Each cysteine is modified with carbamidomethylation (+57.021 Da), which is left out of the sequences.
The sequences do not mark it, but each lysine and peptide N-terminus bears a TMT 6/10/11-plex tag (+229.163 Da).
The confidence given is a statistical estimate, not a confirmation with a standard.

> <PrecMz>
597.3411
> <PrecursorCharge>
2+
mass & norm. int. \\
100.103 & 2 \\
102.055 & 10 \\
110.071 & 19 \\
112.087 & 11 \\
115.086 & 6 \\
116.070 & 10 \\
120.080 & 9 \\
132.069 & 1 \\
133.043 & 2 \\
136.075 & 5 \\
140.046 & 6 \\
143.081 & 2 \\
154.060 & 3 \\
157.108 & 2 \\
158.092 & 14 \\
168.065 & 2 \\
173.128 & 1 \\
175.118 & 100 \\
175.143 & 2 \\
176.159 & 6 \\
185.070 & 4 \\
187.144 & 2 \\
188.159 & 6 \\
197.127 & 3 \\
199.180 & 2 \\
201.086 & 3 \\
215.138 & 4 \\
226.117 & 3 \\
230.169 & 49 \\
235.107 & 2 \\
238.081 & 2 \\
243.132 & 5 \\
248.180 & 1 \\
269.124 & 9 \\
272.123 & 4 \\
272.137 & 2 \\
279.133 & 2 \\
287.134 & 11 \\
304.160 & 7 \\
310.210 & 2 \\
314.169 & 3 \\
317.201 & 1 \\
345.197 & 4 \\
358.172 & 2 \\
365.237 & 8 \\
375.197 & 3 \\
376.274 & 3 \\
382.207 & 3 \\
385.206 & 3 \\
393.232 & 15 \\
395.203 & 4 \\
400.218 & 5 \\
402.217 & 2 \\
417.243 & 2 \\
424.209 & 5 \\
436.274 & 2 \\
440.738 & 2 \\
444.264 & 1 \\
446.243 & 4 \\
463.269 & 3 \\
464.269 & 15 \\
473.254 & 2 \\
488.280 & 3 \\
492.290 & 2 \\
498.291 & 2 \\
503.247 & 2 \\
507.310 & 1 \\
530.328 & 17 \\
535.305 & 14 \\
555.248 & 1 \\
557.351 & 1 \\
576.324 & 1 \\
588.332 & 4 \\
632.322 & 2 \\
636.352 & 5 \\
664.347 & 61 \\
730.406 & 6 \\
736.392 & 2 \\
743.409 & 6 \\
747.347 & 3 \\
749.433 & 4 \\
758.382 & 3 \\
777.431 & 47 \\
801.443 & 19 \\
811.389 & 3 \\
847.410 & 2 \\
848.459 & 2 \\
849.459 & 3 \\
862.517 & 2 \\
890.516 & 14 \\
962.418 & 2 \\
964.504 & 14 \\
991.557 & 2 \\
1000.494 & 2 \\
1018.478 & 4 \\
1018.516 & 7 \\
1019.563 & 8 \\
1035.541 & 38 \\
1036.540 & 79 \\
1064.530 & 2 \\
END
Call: YAAELLER
Probability: 99%
Other candidates: none
Chemical formula: C51[13C]4H89N12[15N]O16
Calculated monoisotopic mass: 1192.6655 Da
Backbone bonds with an ion: 7 of 7
From protein: DDB1- and CUL4-associated factor 1 (NEMVEDRAFT_v1g93064, A7RTY9)
Observed mass: 1192.668 Da
Fragment ions: 102.055 -> imm E | 112.087 -> imm R-NH3 | 115.086 -> int. AA-CO | 136.075 -> imm Y | 143.081 -> int. AA | 157.108 -> y1-H2O | 158.092 -> y1-NH3 | 175.118 -> y1 | 201.086 -> int. AE | 215.138 -> int. EL-CO | 230.169 -> cleaved tag | 243.132 -> int. EL | 272.123 -> int. AAE | 287.134 -> y2-NH3 | 304.160 -> y2 | 314.169 -> int. AEL | 365.237 -> a1 | 385.206 -> int. AAEL | 393.232 -> b1 | 400.218 -> y3-NH3 | 417.243 -> y3 | 436.274 -> a2 | 464.269 -> b2 | 507.310 -> a3 | 530.328 -> y4 | 535.305 -> b3 | 588.332 -> prec-H2O 2+ | 636.352 -> a4 | 664.347 -> b4 | 730.406 -> y6 | 749.433 -> a5 | 777.431 -> b5 | 801.443 -> y7 | 862.517 -> a6 | 890.516 -> b6 | 991.557 -> a7 | 1019.563 -> b7

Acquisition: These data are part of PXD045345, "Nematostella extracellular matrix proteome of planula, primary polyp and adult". Species: Nematostella vectensis. The sample: material: decellularized mesoglea (extracellular matrix). Digestion protease: trypsin. Tandem mass spectra were obtained on Q Exactive.